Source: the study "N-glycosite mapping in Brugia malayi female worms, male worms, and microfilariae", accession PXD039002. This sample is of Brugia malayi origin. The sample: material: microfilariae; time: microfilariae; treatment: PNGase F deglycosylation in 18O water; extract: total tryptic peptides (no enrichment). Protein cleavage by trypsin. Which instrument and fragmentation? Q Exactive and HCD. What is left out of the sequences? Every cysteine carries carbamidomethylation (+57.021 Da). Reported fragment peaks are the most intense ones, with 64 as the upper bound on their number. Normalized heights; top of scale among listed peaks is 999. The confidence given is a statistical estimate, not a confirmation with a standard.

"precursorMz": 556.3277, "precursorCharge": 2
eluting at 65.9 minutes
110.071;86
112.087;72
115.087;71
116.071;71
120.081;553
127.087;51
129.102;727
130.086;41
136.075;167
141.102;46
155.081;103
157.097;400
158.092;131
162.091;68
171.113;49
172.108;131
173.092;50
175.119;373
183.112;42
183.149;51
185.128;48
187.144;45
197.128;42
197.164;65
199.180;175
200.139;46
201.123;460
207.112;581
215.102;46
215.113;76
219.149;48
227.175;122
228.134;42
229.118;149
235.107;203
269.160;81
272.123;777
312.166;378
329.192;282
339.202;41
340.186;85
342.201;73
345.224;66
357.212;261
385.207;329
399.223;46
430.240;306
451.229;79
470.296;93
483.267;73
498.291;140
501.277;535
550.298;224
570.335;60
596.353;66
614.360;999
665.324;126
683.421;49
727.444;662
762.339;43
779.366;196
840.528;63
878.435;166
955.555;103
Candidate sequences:
1. GVDIIIATPGR: 99%
Modifications: none | Formula: C49H86N14O15 | Theoretical neutral mass: 1110.6397 Da | Backbone bonds with an ion: 8 of 10 | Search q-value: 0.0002 | Protein: RNA helicase (bma-ddx-17.2, A0A0K0IYN0) | Protein's organism: Brugia malayi
Fragment assignments:
imm. R-17 112.087
int(PG-28) 127.087
a2 129.102
int(PG) 155.081
b2 157.097
y1-17 158.092
int(AT) 173.092
y1 175.119
int(IA) 185.128
int(II-28) 199.180
int(DI-28) 201.123
int(VD) 215.102
y2-17 215.113
int(II) 227.175
int(DI) 229.118
b3 272.123
y3-17 312.166
y3 329.192
int(DII) 342.201
a4 357.212
b4 385.207
y4 430.240
a5 470.296
y5-18 483.267
b5 498.291
y5 501.277
y6-18 596.353
y6 614.360
y7 727.444
y8 840.528
y9 955.555